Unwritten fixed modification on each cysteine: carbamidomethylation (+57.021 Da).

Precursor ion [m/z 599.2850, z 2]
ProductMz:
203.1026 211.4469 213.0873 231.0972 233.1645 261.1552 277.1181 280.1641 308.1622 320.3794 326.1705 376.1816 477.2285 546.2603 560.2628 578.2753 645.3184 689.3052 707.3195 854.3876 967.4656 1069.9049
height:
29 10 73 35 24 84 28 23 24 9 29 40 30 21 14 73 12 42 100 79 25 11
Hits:
1) ETLFETTDGGK 0.99
Elemental formula: C51H80N12O21
Precursor error: -0.5 ppm
Intensity explained: 84%
Peaks accounted for:
m/z 203.1026: a2
m/z 213.0873: b2-H2O
m/z 231.0972: b2
m/z 261.1552: y3
m/z 277.1181: internal FE
m/z 326.1705: b3-H2O
m/z 376.1816: y4
m/z 477.2285: y5
m/z 560.2628: y6-H2O
m/z 578.2753: y6
m/z 689.3052: y7-H2O
m/z 707.3195: y7
m/z 854.3876: y8
m/z 967.4656: y9

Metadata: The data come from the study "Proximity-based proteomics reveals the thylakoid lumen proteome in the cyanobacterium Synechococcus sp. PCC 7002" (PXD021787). The study covers Synechococcus sp. and Picosynechococcus sp. PCC 7002. APEX2 proximity labelling was used to map the thylakoid lumen proteome of the cyanobacterium Synechococcus sp. PCC 7002. Biotinylated proteins from cells expressing lumen-targeted PsbU-APEX2 were compared with those from cells expressing cytoplasmic GFP-APEX2 (two independent samples each) by label-free proteomics. Conditions of this sample: strain: PCC 7002; material: cells; medium: A+ medium, 37 °C, continuous light; treatment: biotin-phenol 2.5 mM 30 min then H2O2 10 mM 1 min (APEX2 labelling); extract: streptavidin enrichment of biotinylated proteins, on-bead trypsin digest. The proteins were cleaved with trypsin. Acquired on Q Exactive HF-X. Peaks come from MaxQuant's processed lists, in which most multiply charged fragments are given as 1+.